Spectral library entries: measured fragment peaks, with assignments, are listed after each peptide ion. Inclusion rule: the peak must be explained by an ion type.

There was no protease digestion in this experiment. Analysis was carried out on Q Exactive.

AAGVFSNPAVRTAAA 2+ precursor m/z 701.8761
756.437 | 999 (y8)
1104.581 | 911 (y11)
957.511 | 620 (y10)
271.177 | 375 (a4)
200.103 | 370 (b3)
870.479 | 302 (y9)
299.172 | 184 (b4)
489.279 | 167 (y5)
659.384 | 102 (y7)
143.082 | 91 (b2)
418.245 | 79 (a5)
228.134 | 67 (internal AGV)
588.347 | 61 (y6)
378.722 | 57 (y8^2+)
1260.671 | 56 (y13)
446.241 | 39 (b5)
304.165 | 23 (internal GVF)
1203.650 | 22 (y12)
161.092 | 22 (y2)
155.082 | 21 (internal TA-18)
853.452 | 21 (y9-17)
375.202 | 21 (internal AGVF)
244.129 | 20 (internal TAA)
1086.575 | 20 (y11-18)
349.152 | 20 (internal FSN)
738.427 | 18 (y8-18)
939.504 | 17 (y10-18)
169.097 | 15 (internal PA)
212.103 | 15 (internal NP)
525.314 | 14 (internal PAVRT)
596.355 | 14 (internal PAVRTA)
247.144 | 13 (internal VF)
141.102 | 13 (internal PA-28)
370.170 | 12 (internal SNPA)
173.092 | 12 (internal TA)
268.166 | 11 (internal PAV)
331.140 | 11 (internal FSN-18)
Probability correct: 99%

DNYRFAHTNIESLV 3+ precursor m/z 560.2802
551.247 | 999 (b9-18^2+)
715.826 | 854 (b12-18^2+)
616.794 | 708 (b10^2+)
904.406 | 501 (b7)
767.347 | 491 (b6)
681.315 | 484 (b11^2+)
503.232 | 462 (b8^2+)
494.227 | 297 (b8-18^2+)
724.832 | 284 (b12^2+)
452.707 | 268 (b7^2+)
739.352 | 189 (a6)
549.243 | 173 (b4)
1119.496 | 172 (b9)
672.310 | 166 (b11-18^2+)
876.412 | 151 (a7)
216.098 | 143 (internal TN)
1005.454 | 131 (b8)
696.309 | 108 (b5)
200.140 | 98 (internal NI-28)
231.170 | 85 (y2)
230.077 | 81 (b2)
228.134 | 74 (internal NI)
243.134 | 67 (internal IE)
607.791 | 61 (b10-18^2+)
987.451 | 48 (b8-18)
213.159 | 35 (y2-18)
239.114 | 26 (internal HT)
329.182 | 24 (internal TNI)
Probability correct: 99%

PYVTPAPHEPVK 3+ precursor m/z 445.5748
233.129 | 999 (a2)
706.389 | 928 (y6)
261.123 | 695 (b2)
235.119 | 562 (internal PH)
874.479 | 559 (y8)
461.240 | 478 (b4)
235.144 | 449 (internal YV-28)
437.743 | 436 (y8^2+)
364.161 | 410 (internal PHE)
353.698 | 401 (y6^2+)
343.233 | 371 (y3)
147.113 | 296 (y1)
239.114 | 249 (internal HE-28)
263.139 | 239 (internal YV)
199.108 | 236 (internal TP)
532.251 | 214 (internal PAPHE)
169.098 | 207 (internal PA)
141.102 | 206 (internal PA-28)
360.193 | 200 (b3)
777.424 | 190 (y7)
173.129 | 118 (internal VT-28)
609.335 | 116 (y5)
560.281 | 113 (internal PHEPV)
472.276 | 107 (y4)
201.123 | 103 (internal VT)
443.229 | 97 (b4-18)
227.103 | 93 (internal EP)
267.109 | 91 (internal HE)
629.333 | 90 (b6)
975.525 | 83 (y9)
454.268 | 81 (y4-18)
207.124 | 73 (internal PH-28)
488.268 | 70 (y9^2+)
270.144 | 56 (internal TPA)
305.172 | 55 (y5^2+)
229.154 | 52 (y2-17)
171.113 | 43 (internal TP-28)
Probability correct: 99%

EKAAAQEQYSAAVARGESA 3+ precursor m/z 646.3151
760.399 | 999 (y8)
918.466 | 930 (y10)
689.358 | 871 (y7)
590.290 | 770 (y6)
831.433 | 723 (y9)
1081.528 | 359 (y11)
856.418 | 243 (b8)
519.252 | 184 (y5)
240.134 | 184 (b2-18)
159.077 | 166 (y2-18)
838.406 | 157 (b8-18)
177.087 | 141 (y2)
187.072 | 139 (internal GE)
240.098 | 137 (internal QE-18)
258.109 | 128 (internal QE)
742.387 | 123 (y8-18)
382.210 | 110 (b4-18)
329.182 | 107 (b3)
311.172 | 102 (b3-18)
453.245 | 99 (b5-18)
599.317 | 95 (b6)
581.305 | 92 (b6-18)
200.103 | 83 (internal AQ)
710.348 | 82 (b7-18)
233.092 | 74 (internal YS-18)
671.347 | 74 (y7-18)
501.239 | 73 (y5-18)
400.221 | 63 (b4)
230.114 | 55 (internal SAA)
258.145 | 55 (b2)
471.257 | 54 (b5)
386.167 | 51 (internal QEQ)
900.454 | 51 (y10-18)
1019.478 | 50 (b9)
143.118 | 47 (internal AV-28)
544.755 | 46 (b10-18^2+)
329.146 | 45 (internal AQE)
355.677 | 43 (b7-18^2+)
143.082 | 43 (internal AA)
880.931 | 41 (b17^2+)
345.183 | 39 (y7^2+)
572.278 | 38 (y6-18)
428.714 | 37 (b8^2+)
342.177 | 37 (internal AAAQ)
1106.515 | 37 (b10)
212.103 | 37 (internal SAA-18)
251.103 | 36 (internal YS)
342.214 | 34 (internal KAAA)
1001.465 | 33 (b9-18)
1209.590 | 31 (y12)
171.113 | 22 (internal AV)
214.119 | 22 (internal AAA)
1177.555 | 21 (b11)
368.157 | 21 (internal QEQ-18)
Probability correct: 99%